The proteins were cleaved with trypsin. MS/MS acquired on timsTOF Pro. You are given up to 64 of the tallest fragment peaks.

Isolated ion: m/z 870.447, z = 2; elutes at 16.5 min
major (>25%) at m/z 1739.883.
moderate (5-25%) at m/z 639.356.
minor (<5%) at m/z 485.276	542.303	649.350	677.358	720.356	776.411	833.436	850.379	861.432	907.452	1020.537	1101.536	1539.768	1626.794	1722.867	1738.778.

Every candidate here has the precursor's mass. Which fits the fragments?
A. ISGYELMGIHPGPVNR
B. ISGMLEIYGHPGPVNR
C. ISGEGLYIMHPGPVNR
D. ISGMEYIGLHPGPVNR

The answer is C, ISGEGLYIMHPGPVNR.

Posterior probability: 99%
Explained peaks:
- 485.276: y4
- 542.303: y5 +G
- 639.356: y6 +P
- 776.411: y7 +H
- 907.452: y8 +M
- 1020.537: y9 +I
- 677.358: y12++ +GLY
- 1539.768: y14 +GE
- 1626.794: y15 +S
- 720.356: b7
- 833.436: b8 +I
- 1101.536: b10 +MH
- 861.432: prec-H2O++
- 1739.883: prec